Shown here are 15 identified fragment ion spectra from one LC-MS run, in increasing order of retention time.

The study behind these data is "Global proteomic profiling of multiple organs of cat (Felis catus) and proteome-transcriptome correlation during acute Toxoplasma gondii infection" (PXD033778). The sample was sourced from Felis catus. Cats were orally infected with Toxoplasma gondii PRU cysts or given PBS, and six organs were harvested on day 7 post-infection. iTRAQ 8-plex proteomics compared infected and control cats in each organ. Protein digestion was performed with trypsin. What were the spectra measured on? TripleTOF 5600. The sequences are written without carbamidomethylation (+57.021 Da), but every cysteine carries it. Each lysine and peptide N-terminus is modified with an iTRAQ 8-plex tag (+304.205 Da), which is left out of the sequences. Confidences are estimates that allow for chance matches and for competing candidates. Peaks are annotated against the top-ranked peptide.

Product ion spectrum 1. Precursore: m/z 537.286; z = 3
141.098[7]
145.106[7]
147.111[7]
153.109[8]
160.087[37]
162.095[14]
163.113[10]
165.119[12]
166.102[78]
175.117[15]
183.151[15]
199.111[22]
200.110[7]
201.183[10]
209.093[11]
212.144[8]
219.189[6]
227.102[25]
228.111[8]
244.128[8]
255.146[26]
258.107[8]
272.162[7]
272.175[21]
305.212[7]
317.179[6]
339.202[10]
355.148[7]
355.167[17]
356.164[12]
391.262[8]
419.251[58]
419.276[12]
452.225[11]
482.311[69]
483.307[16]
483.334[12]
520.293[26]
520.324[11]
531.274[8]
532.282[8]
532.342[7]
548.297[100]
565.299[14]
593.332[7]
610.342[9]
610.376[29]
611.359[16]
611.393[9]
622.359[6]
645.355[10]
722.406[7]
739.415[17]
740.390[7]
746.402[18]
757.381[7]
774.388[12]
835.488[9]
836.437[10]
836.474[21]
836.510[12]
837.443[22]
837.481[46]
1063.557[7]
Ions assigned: 175.117 (y1) | 255.146 (y2-NH3) | 272.175 (y2) | 305.212 (whole tag) | 339.202 (int(QPI)) | 391.262 (a1) | 419.251 (b1) | 482.311 (y4) | 531.274 (precursor-H2O(3+)) | 548.297 (b2) | 565.299 (int(PEQPI)) | 593.332 (y5-NH3) | 610.376 (y5) | 645.355 (b3) | 739.415 (y6) | 746.402 (a4) | 757.381 (b4-NH3) | 774.388 (b4) | 836.474 (y7)
Potential peptides:
  NEPEPEQPIPR (confidence 0.99)
Chemical formula: C63[13C]7H112N19[15N]O23
Protein match: Protein kinase domain-containing protein (BRSK2, A0ABI7W6Z2)
Order not shown by the fragments: P8-I9

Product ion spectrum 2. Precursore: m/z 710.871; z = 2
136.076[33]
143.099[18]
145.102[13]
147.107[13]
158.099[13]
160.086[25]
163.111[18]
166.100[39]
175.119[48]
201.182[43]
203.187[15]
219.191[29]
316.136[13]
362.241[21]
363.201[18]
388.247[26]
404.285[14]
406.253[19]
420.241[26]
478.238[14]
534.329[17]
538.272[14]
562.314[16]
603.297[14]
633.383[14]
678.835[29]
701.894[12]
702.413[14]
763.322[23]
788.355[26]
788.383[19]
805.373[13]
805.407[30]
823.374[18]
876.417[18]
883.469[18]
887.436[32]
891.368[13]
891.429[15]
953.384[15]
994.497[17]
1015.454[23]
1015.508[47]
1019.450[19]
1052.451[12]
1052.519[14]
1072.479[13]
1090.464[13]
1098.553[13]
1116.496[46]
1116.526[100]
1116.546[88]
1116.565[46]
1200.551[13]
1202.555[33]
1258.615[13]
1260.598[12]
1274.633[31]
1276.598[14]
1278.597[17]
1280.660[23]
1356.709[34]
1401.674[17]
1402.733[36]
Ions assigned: 136.076 (immonium Y) | 175.119 (y1) | 406.253 (b1) | 534.329 (b2) | 538.272 (y4) | 633.383 (b3) | 702.413 (b4-H2O) | 788.355 (y6) | 883.469 (b5) | 887.436 (y7)
Potential peptides:
  TQVSYYAER (confidence 0.99)
Chemical formula: C56[13C]7H97N16[15N]O20
Protein match: phosphatidylinositol-3,4-bisphosphate 4-phosphatase (INPP4A, A0ABI7W786)
Order not shown by the fragments: S4-Y5, Y6-E8

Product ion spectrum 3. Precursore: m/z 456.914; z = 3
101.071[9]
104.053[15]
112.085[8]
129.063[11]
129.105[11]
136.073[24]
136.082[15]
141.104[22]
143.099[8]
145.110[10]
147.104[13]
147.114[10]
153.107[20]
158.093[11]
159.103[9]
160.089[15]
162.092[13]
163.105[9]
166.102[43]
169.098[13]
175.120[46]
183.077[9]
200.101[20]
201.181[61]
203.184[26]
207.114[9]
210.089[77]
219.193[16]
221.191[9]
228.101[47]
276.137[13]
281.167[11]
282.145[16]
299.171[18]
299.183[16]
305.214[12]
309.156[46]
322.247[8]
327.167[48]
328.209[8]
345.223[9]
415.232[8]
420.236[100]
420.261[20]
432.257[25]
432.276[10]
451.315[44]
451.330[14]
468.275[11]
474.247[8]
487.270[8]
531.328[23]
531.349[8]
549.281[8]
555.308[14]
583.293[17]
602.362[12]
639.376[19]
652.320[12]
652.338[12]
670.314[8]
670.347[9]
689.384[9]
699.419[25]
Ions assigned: 136.073 (immonium Y) | 158.093 (y1-NH3) | 175.120 (y1) | 305.214 (whole tag) | 345.223 (y3) | 415.232 (y4-NH3) | 420.236 (b1) | 432.257 (y4) | 531.328 (y5) | 555.308 (a2) | 583.293 (b2) | 602.362 (y6) | 652.320 (b3-H2O) | 670.347 (b3) | 699.419 (y7)
Potential peptides:
  DYSPAVSGLR (confidence 0.90)
Chemical formula: C53[13C]7H97N16[15N]O19
Protein match: non-specific serine/threonine protein kinase (MAST1, A0ABI8AS71)
Order not shown by the fragments: G8-L9

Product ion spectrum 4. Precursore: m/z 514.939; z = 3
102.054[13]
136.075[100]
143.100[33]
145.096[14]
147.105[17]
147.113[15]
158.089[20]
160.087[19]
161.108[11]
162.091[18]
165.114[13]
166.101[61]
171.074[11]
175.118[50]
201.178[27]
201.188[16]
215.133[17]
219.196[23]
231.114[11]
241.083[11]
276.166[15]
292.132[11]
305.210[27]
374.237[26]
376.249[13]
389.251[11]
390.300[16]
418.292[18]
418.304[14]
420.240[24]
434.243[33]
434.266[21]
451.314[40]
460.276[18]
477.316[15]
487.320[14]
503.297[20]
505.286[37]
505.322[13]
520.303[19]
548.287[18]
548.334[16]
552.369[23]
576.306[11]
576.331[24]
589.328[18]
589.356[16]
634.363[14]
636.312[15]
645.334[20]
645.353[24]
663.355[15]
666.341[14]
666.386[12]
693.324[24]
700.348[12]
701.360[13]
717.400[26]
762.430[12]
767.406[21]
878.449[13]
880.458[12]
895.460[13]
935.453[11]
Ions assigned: 102.054 (immonium E) | 136.075 (immonium Y) | 175.118 (y1) | 276.166 (y2) | 305.210 (whole tag) | 389.251 (y3) | 505.286 (b2) | 548.334 (a3) | 576.331 (b3) | 589.328 (y5) | 645.353 (b4-H2O) | 663.355 (b4) | 717.400 (y6) | 880.458 (y7)
Potential peptides:
  EAASYQEALTR (confidence 0.98)
Chemical formula: C59[13C]7H107N18[15N]O23
Protein match: Glial fibrillary acidic protein (GFAP, A0ABI7WV05)
Order not shown by the fragments: E1-A2, E7-A8

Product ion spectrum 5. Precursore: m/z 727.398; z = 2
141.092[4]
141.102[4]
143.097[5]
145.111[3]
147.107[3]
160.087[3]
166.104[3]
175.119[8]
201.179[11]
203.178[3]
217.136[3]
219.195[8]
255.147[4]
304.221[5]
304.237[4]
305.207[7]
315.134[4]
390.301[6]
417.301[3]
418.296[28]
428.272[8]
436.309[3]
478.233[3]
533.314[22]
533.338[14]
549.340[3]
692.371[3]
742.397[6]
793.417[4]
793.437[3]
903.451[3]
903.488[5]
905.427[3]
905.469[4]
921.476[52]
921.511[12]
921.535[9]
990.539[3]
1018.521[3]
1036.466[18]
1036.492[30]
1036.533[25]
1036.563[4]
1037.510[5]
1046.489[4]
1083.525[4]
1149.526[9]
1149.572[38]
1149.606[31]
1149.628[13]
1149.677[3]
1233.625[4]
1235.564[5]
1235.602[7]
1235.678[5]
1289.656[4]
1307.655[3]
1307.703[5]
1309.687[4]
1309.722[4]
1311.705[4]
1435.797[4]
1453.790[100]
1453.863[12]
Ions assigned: 175.119 (y1) | 255.147 (y2-NH3) | 390.301 (a1) | 418.296 (b1) | 549.340 (b2) | 742.397 (y7) | 1036.492 (y9) | 1453.790 (precursor)
Potential peptides:
  LMYGQEGVPR (confidence 0.90)
Chemical formula: C57[13C]7H104N17[15N]O18S
Protein match: Large ribosomal subunit protein mL45 (MRPL45, A0ABI7XXR6)
Order not shown by the fragments: G4-P9

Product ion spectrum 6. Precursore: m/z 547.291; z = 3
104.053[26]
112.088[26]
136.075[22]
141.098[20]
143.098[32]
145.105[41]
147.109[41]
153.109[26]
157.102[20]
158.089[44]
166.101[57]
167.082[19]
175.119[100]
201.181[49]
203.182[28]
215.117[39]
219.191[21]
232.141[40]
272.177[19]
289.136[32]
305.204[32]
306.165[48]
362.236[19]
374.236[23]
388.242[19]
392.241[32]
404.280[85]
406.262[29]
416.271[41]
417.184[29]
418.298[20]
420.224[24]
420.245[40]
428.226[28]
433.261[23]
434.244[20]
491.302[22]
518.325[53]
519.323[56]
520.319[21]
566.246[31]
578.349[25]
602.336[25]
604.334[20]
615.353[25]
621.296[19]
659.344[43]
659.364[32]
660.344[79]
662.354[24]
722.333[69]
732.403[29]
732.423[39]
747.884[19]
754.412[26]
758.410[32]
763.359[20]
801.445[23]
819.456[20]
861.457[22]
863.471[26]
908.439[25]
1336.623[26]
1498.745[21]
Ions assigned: 104.053 (immonium M) | 112.088 (immonium R-NH3) | 175.119 (y1) | 289.136 (y2-NH3) | 306.165 (y2) | 417.184 (int(GVME)) | 566.246 (y4) | 578.349 (b3) | 722.333 (y6) | 732.423 (b5) | 801.445 (b6-H2O) | 819.456 (b6) | 908.439 (y8)
Potential peptides:
  SVSGPSVGVMEMR (confidence 0.90)
Chemical formula: C61[13C]7H118N19[15N]O22S2
Protein match: Nucleoporin NUP35 (NUP35, A0ABI7YH10)
Order not shown by the fragments: S1-S3, G4-P5, G8-V9, M10-E11

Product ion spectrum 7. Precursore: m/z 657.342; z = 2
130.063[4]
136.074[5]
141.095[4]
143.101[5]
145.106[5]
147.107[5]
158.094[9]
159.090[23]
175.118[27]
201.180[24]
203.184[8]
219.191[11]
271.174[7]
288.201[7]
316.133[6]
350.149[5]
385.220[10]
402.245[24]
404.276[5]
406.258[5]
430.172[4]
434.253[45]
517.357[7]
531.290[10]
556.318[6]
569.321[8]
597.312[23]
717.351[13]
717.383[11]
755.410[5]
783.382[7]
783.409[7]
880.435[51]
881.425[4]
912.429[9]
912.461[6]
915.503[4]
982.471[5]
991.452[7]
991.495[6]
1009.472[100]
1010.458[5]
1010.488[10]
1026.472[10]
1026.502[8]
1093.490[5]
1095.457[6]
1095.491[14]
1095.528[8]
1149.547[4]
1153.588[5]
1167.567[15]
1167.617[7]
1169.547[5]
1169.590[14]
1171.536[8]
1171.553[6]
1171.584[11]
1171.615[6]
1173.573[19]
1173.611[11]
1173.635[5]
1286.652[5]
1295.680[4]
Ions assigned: 136.074 (immonium Y) | 158.094 (y1-NH3) | 159.090 (immonium W) | 175.118 (y1) | 271.174 (y2-NH3) | 288.201 (y2) | 350.149 (int(YW)) | 385.220 (y3-NH3) | 402.245 (y3) | 406.258 (a1) | 430.172 (int(WEN)) | 434.253 (b1) | 531.290 (y4) | 569.321 (a2) | 597.312 (b2) | 717.351 (y5) | 755.410 (a3) | 783.409 (b3) | 880.435 (y6) | 912.429 (b4) | 1009.472 (b5-NH3) | 1026.472 (b5)
Potential peptides:
  EYWENLR (confidence 0.99)
Chemical formula: C53[13C]7H88N15[15N]O17
Protein match: Betaine--homocysteine S-methyltransferase 1 (BHMT, A0ABI7YFE4)
Order not shown by the fragments: none

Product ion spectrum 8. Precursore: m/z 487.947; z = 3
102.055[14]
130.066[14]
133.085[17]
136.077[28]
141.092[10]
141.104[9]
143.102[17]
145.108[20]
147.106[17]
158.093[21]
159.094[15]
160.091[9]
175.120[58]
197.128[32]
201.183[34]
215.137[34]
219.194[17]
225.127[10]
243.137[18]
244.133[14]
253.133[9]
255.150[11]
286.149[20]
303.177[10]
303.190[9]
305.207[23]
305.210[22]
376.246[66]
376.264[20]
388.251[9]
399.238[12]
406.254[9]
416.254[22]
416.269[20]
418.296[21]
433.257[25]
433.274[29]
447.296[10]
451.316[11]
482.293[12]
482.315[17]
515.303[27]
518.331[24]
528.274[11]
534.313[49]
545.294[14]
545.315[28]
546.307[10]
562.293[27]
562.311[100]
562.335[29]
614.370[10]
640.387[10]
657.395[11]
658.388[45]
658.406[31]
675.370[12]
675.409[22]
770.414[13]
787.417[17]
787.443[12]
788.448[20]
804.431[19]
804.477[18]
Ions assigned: 102.055 (immonium E) | 158.093 (y1-NH3) | 175.120 (y1) | 286.149 (y2-NH3) | 303.177 (y2) | 305.210 (whole tag) | 376.246 (b1) | 399.238 (y3-NH3) | 416.254 (y3) | 433.274 (b2) | 528.274 (y4-NH3) | 534.313 (a3) | 545.294 (y4) | 562.311 (b3) | 640.387 (y5-H2O) | 657.395 (b4-H2O) | 658.388 (y5) | 675.409 (b4) | 770.414 (y6-NH3) | 787.443 (y6) | 804.431 (b5)
Potential peptides:
  AGEIELELQR (confidence 0.99)
Chemical formula: C56[13C]7H108N17[15N]O21
Protein match: alanine transaminase (GPT2, A0ABI7W8L2)
Order not shown by the fragments: none

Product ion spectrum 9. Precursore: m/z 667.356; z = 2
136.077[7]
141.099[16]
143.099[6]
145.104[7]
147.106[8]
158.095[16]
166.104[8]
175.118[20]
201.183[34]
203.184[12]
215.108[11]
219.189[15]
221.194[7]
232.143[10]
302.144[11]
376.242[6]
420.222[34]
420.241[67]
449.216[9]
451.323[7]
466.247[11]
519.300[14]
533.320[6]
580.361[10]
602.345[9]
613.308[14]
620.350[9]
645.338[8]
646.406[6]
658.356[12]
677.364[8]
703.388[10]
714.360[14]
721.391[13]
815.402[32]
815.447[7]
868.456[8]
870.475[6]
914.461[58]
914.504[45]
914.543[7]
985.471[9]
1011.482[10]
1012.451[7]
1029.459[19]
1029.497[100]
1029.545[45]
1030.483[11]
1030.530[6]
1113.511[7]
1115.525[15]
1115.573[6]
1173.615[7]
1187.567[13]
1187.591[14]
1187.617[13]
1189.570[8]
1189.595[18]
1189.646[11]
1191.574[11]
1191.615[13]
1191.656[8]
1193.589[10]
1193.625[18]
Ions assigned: 158.095 (y1-NH3) | 175.118 (y1) | 232.143 (y2) | 302.144 (y3-NH3) | 420.241 (b1) | 449.216 (y4-NH3) | 466.247 (y4) | 519.300 (b2) | 602.345 (b3-H2O) | 613.308 (y5) | 620.350 (b3) | 658.356 (precursor-H2O(2+)) | 703.388 (b4-H2O) | 714.360 (y6) | 721.391 (b4) | 815.402 (y7) | 868.456 (b5) | 914.461 (y8)
Potential peptides:
  DVTTFFSGR (confidence 0.99)
Chemical formula: C53[13C]7H92N15[15N]O18
Protein match: Arf-GAP domain-containing protein (ARFGAP1, A0ABI7WFX5)
Order not shown by the fragments: F6-S7

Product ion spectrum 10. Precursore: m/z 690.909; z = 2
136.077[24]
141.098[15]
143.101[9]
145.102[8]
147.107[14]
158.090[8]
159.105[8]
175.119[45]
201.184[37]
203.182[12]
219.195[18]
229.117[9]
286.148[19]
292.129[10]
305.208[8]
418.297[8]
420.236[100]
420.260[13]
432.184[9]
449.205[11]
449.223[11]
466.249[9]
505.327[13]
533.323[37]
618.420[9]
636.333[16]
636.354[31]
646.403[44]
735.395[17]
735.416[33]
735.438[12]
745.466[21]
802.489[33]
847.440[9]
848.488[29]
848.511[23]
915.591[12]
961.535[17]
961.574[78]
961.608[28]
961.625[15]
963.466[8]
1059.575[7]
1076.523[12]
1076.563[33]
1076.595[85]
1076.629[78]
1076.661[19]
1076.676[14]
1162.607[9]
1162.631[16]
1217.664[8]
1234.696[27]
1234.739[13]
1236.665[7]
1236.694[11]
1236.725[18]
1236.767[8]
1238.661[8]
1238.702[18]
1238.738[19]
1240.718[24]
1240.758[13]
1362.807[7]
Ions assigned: 136.077 (immonium Y) | 158.090 (y1-NH3) | 175.119 (y1) | 286.148 (y2-NH3) | 292.129 (int(YQ)) | 420.236 (b1) | 449.223 (y3-NH3) | 466.249 (y3) | 505.327 (a2) | 533.323 (b2) | 618.420 (a3) | 636.354 (y5) | 646.403 (b3) | 735.416 (y6) | 745.466 (b4) | 802.489 (b5) | 848.488 (y7) | 915.591 (b6) | 961.574 (y8)
Potential peptides:
  DLLVGIYQR (confidence 0.99)
Chemical formula: C56[13C]7H105N16[15N]O17
Protein match: SEC7 domain-containing protein (IQSEC2, A0ABI7W886)
Order not shown by the fragments: Y7-Q8

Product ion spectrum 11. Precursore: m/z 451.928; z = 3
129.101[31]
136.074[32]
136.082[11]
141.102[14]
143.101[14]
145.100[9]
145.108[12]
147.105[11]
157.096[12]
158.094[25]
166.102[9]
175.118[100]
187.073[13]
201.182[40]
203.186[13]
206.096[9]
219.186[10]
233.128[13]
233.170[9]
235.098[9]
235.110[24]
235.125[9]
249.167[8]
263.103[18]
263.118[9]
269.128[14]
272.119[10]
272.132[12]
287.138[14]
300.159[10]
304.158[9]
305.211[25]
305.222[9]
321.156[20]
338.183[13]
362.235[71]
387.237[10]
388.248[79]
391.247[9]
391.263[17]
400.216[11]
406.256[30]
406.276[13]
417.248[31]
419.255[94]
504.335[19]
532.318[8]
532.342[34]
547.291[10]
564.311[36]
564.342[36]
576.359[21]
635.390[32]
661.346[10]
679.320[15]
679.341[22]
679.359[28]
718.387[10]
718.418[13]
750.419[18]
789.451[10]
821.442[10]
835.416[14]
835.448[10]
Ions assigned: 158.094 (y1-NH3) | 175.118 (y1) | 287.138 (y2-NH3) | 304.158 (y2) | 305.211 (whole tag) | 400.216 (y3-NH3) | 406.256 (b1) | 417.248 (y3) | 547.291 (y4-NH3) | 564.311 (y4) | 576.359 (b3) | 679.341 (y5) | 835.416 (y7)
Potential peptides:
  TIGVDFLER (confidence 0.99)
Chemical formula: C54[13C]7H100N15[15N]O18
Protein match: RAB23, member RAS oncogene family (RAB23, A0ABI7X211)
Order not shown by the fragments: none

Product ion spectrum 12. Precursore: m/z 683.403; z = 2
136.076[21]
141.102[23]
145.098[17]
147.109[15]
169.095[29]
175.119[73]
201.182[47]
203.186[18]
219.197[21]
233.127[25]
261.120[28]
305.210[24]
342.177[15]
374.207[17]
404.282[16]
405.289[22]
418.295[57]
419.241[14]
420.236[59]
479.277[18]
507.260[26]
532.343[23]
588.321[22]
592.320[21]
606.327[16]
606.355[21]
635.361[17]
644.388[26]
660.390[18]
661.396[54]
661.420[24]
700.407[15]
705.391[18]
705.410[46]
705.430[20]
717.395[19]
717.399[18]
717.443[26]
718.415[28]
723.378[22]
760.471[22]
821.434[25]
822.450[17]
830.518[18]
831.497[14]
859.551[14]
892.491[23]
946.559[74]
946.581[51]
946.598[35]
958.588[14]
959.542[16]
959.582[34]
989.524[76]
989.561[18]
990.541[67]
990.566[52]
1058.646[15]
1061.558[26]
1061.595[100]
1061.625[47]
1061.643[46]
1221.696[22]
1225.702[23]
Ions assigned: 136.076 (immonium Y) | 175.119 (y1) | 374.207 (int(PYL)) | 420.236 (b1) | 479.277 (a2) | 588.321 (b3-H2O) | 644.388 (y5-NH3) | 661.396 (y5) | 705.410 (b4) | 760.471 (y6) | 859.551 (y7) | 946.581 (y8)
Potential peptides:
  DSVVPYLLR (confidence 0.99)
Chemical formula: C56[13C]7H104N15[15N]O17
Protein match: 1-phosphatidylinositol 4-kinase (PI4KA, A0ABI8ADM1)
Order not shown by the fragments: P5-L8

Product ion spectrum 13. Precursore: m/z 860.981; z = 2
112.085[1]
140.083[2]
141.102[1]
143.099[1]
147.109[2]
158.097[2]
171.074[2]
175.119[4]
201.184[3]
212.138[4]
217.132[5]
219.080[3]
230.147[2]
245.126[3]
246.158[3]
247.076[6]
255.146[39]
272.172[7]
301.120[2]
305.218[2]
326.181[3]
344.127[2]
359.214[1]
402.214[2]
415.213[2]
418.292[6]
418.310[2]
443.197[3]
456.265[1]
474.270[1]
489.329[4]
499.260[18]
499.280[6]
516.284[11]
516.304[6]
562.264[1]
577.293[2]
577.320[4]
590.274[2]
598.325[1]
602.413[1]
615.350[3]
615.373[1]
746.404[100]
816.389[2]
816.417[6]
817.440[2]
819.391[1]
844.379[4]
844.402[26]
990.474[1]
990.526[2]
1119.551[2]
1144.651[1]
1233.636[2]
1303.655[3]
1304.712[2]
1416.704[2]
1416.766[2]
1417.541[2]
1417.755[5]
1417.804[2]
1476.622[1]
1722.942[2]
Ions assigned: 112.085 (immonium R-NH3) | 175.119 (y1) | 246.158 (y2) | 326.181 (y3-NH3) | 418.292 (b1) | 489.329 (b2) | 577.320 (y5) | 602.413 (b3) | 1119.551 (y10) | 1144.651 (b8) | 1303.655 (y12)
Potential peptides:
  LAIEGLQDSFPAR (confidence 0.90)
Chemical formula: C70[13C]7H125N20[15N]O23
Order not shown by the fragments: E4-D8, S9-P11

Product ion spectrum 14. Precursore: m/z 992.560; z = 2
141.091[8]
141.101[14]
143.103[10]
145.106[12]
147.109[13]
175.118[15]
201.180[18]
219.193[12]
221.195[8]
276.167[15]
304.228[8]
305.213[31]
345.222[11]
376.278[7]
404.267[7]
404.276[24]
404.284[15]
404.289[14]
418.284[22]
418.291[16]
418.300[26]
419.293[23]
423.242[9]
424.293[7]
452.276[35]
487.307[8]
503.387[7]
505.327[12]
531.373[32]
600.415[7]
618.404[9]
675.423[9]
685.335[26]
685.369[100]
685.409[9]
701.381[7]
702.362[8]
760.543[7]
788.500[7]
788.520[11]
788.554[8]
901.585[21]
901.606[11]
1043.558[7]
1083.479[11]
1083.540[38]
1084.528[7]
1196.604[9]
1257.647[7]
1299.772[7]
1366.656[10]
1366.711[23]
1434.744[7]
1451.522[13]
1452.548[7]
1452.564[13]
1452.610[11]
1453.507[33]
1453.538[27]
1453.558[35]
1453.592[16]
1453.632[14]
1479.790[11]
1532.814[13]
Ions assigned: 175.118 (y1) | 305.213 (whole tag) | 345.222 (y3) | 404.284 (b1) | 505.327 (b2) | 618.404 (b3) | 675.423 (b4) | 685.369 (y7) | 788.520 (b5) | 901.606 (b6) | 1083.540 (y10) | 1196.604 (y11) | 1299.772 (b9) | 1366.711 (y13) | 1479.790 (y14)
Potential peptides:
  VTIGLLPWDGPGEGLR (confidence 0.99)
Chemical formula: C84[13C]7H146N23[15N]O25
Protein match: Inter-alpha-trypsin inhibitor heavy chain 4 (ITIH4, A0ABI7XZM6)
Order not shown by the fragments: P7-D9, G10-E13, G14-L15

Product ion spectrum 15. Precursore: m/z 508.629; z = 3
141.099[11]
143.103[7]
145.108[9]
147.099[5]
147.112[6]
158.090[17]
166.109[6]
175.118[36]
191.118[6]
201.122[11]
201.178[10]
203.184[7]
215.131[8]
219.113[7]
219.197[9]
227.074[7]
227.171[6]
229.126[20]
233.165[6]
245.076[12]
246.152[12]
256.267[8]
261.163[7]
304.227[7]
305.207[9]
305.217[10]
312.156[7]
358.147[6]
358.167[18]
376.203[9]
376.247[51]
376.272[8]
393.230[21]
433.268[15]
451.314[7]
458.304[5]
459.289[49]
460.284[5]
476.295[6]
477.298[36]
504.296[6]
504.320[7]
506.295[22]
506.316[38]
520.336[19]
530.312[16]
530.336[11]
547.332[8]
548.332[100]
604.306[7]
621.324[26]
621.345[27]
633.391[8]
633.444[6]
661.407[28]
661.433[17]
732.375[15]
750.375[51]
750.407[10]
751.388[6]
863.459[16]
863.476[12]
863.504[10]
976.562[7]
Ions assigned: 158.090 (y1-NH3) | 175.118 (y1) | 191.118 (int(FA-CO)) | 219.113 (int(FA)) | 229.126 (y2-NH3) | 245.076 (int(ED)) | 246.152 (y2) | 376.203 (y3-NH3) | 376.247 (b1) | 393.230 (y3) | 459.289 (b2-H2O) | 477.298 (b2) | 506.316 (y4) | 520.336 (a3) | 548.332 (b3) | 604.306 (y5-NH3) | 621.345 (y5) | 661.407 (b4) | 732.375 (y6-H2O) | 750.375 (y6) | 863.459 (y7) | 976.562 (y8)
Potential peptides:
  ATALIEDIFAR (confidence 0.99)
Chemical formula: C62[13C]7H114N17[15N]O20
Protein match: tRNA dimethylallyltransferase (TRIT1, A0ABI8AIU7)
Order not shown by the fragments: none